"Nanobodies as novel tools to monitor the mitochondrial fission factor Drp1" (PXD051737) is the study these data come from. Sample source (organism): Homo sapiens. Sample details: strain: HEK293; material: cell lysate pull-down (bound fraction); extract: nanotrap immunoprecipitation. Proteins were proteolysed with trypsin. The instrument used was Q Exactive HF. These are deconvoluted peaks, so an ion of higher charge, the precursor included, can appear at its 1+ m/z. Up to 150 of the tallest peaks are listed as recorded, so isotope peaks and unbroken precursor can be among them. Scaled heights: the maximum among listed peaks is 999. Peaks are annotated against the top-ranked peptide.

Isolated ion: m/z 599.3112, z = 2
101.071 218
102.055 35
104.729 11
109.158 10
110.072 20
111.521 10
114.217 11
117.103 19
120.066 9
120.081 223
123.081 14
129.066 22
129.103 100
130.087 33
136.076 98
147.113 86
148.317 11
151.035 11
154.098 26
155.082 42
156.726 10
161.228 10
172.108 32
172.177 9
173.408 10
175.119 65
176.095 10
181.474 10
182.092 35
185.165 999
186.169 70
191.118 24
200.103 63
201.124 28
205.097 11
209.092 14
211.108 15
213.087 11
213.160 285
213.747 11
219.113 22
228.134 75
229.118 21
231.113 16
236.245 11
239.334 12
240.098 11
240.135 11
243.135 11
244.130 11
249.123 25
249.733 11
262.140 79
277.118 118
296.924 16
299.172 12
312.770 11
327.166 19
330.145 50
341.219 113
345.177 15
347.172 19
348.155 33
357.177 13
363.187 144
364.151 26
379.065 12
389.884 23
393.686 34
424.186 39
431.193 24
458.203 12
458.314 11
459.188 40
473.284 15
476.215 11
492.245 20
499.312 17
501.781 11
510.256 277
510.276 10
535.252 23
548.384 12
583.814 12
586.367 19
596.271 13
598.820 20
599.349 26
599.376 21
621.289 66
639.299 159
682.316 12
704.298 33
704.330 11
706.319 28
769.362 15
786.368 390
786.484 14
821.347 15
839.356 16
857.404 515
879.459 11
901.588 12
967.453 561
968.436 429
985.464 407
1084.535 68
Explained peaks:
  147.113 y1 +K
  262.140 y2 +D
  363.187 y3 +T
  510.256 y4 +F
  639.299 y5 +Q(deam)
  786.368 y6 +F
  393.686 y6²⁺
  857.404 y7 +A
  985.464 y8 +Q
  1084.535 y9 +V
  213.160 b2 +LV
  341.219 b3 +Q
  129.103 y1-H2O
  130.087 y1-NH3
  244.130 y2-H2O
  345.177 y3-H2O
  492.245 y4-H2O
  621.289 y5-H2O
  967.453 y8-H2O
  968.436 y8-NH3
  185.165 a2
  172.108 internal QA-CO
  191.118 internal AF-CO
  200.103 internal QA
  219.113 internal AF
  228.134 internal VQ
  231.113 internal FT-H2O
  249.123 internal FT
  277.118 internal FQ(deam)
  299.172 internal VQA
  347.172 internal QAF
  348.155 internal AFQ(deam)
  364.151 internal FTD
  424.186 internal FQ(deam)F
  476.215 internal QAFQ(deam)
  101.071 immonium Q
  120.081 immonium F
  186.169 a2 13C
Proposed sequence: LVQAFQ(deam)FTDK 99%
Molecular formula: C56H84N12O17
Backbone bonds with an ion: 9 of 9
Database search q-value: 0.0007
Stretches of unproven order: none